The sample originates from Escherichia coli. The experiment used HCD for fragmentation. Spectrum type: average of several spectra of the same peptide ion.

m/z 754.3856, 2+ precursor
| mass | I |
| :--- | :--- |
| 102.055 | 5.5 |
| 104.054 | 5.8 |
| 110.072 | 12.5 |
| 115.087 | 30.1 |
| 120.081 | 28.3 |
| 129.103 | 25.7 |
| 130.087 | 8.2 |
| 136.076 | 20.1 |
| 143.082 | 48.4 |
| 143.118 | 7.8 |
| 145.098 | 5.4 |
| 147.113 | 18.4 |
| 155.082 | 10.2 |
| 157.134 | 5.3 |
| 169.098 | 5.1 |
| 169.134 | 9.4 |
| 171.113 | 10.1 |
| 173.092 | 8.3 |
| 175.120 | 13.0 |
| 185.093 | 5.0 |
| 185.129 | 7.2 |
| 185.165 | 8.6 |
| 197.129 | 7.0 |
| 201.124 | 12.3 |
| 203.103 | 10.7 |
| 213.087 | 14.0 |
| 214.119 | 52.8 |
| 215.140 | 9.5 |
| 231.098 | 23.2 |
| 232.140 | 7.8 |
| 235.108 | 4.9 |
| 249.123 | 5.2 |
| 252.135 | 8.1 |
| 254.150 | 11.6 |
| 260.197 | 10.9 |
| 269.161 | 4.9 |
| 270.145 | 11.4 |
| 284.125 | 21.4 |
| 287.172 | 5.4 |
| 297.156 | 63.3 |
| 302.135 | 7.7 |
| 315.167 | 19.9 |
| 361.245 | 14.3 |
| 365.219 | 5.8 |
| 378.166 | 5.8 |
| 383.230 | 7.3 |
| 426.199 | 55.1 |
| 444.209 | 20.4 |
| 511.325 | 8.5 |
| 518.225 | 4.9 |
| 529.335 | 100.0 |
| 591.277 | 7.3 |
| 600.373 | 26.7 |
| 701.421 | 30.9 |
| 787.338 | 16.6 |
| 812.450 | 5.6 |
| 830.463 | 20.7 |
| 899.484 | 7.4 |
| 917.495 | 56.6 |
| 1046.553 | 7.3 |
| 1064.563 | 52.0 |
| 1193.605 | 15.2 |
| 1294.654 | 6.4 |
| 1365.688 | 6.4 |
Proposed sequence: [Carbamyl]-VATEFSETAPATLK (prob. 99%)
PTMs: carbamylation on the N-terminus
Intensity explained: 84%
Cleavages seen: 12 of 13
Source protein: Phosphoglycerate kinase (pgk, P0A799)
Species: Escherichia coli
Identified fragments:
y1: 147.113
y2: 260.197
y3: 361.245
y5: 529.335
y6: 600.373
y7: 701.421
y8: 830.463
y9: 917.495
y10: 1064.563
y11: 1193.605
y12: 1294.654
y13: 1365.688
b1: 143.082
b2: 214.119
b3: 315.167
b4: 444.209
b5: 591.277
y1-H2O: 129.103
y1-NH3: 130.087
y5-H2O: 511.325
y8-H2O: 812.450
y9-H2O: 899.484
y10-H2O: 1046.553
b3-H2O: 297.156
b4-H2O: 426.199
a1: 115.087
a3: 287.172
internal AT-CO: 145.098
internal AT-H2O: 155.082
internal AP: 169.098
internal AT: 173.092
internal TL-H2O: 197.129
internal TE-CO: 203.103
internal TE-H2O: 213.087
internal TL: 215.140
internal TE: 231.098
internal FS: 235.108
internal TAP-H2O: 252.135
internal TAP: 270.145
internal ATE-H2O: 284.125
internal ATE: 302.135
internal TEF: 378.166
internal PATL: 383.230
Imm-E: 102.055
Imm-F: 120.081